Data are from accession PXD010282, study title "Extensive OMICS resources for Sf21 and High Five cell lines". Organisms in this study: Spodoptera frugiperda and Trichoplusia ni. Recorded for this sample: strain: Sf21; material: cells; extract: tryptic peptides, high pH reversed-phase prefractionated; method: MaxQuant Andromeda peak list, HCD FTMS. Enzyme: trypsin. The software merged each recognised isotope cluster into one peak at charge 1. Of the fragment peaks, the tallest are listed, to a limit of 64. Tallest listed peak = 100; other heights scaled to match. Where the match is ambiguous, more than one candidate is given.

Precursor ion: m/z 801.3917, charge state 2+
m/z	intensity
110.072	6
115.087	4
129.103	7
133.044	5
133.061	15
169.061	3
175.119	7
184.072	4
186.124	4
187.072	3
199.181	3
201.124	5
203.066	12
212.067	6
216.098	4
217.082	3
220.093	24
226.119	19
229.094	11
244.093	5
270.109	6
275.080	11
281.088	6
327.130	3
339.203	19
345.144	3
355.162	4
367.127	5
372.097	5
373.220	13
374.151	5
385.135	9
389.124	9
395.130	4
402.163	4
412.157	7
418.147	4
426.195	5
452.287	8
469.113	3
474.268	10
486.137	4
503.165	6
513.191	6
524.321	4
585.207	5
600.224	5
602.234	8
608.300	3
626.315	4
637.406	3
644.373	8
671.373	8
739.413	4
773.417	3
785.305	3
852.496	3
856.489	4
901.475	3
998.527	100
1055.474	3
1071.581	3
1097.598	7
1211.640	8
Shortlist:
  EGTDQSQGKPQLISN - 90%
Calculated monoisotopic mass: 1600.7693 Da; Mass error: -0.3 ppm; Intensity explained: 28%; Bonds covered: 6 of 14; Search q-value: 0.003; Precursor neutral mass: 1600.769 Da; Specificity: one end was not made by the enzyme; Order taken from the database: E1-G2, T3-Q5, S6-Q7, G8-K9, P10-I13
Labelled peaks: [(133.061, "y1"), (169.061, "b2-H2O"), (187.072, "b2"), (203.066, "y2-NH3"), (220.093, "y2"), (270.109, "b3-H2O"), (327.130, "internal TDQ-H2O"), (339.203, "internal PQL"), (345.144, "internal TDQ"), (385.135, "b4-H2O"), (402.163, "internal GTDQ"), (452.287, "internal PQLI"), (513.191, "b5-H2O"), (600.224, "b6-H2O"), (671.373, "y6"), (785.305, "b8-H2O"), (856.489, "y8"), (1071.581, "y10")]